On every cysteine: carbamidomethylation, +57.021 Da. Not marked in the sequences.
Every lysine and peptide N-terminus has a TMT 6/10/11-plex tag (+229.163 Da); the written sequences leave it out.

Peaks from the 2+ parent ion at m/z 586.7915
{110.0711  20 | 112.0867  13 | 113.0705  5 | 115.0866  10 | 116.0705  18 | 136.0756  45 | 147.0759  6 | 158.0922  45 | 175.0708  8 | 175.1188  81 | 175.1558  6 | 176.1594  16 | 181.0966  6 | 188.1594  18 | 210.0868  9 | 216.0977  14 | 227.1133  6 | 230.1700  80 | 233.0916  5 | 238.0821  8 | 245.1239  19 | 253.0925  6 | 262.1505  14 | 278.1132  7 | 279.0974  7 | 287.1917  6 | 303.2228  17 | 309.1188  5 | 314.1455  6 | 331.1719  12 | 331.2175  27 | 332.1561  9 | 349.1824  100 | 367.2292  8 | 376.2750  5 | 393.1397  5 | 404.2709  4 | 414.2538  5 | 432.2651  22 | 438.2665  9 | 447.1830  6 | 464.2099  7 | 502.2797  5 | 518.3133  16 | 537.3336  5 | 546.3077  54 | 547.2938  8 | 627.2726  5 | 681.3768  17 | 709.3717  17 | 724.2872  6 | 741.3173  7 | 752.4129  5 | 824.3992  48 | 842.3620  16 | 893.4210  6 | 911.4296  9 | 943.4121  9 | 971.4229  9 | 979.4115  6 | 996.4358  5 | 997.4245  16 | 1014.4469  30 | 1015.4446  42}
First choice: TTNYN(+0.98)SSR
Confidence in the match: 0.99
Modified residues: deamidation on N5 | Chemical formula: C45[13C]4H78N13[15N]O19 | Monoisotopic mass: 1171.5672 Da | Mass error: +1.0 ppm | Share of listed intensity explained: 71% | Precursor neutral mass: 1171.568 Da | Order taken from the database: none
Peak labels: 112.0867 imm(R-17), 136.0756 imm(Y), 147.0759 int SS-28, 158.0922 y1-17, 175.0708 int SS, 175.1188 y1, 216.0977 int TN, 230.1700 whole tag, 245.1239 y2-17, 262.1505 y2, 278.1132 int NY, 279.0974 int YN(+0.98), 303.2228 a1, 331.1719 y3-18, 331.2175 b1, 332.1561 y3-17, 349.1824 y3, 393.1397 int NYN(+0.98), 404.2709 a2, 414.2538 b2-18, 432.2651 b2, 447.1830 y4-17, 464.2099 y4, 518.3133 a3, 546.3077 b3, 627.2726 y5, 681.3768 a4, 709.3717 b4, 724.2872 y6-17, 741.3173 y6, 824.3992 b5, 842.3620 y7, 893.4210 b6-18, 911.4296 b6

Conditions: The sample was sourced from Homo sapiens. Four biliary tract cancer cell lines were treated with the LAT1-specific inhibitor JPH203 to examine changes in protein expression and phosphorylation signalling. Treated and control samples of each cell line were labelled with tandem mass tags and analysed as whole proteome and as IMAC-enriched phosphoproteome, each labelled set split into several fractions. Experimental condition: strain: KKU-100; material: biliary tract cancer cells; extract: whole proteome. Protease for the digest: trypsin. Measured on Q Exactive.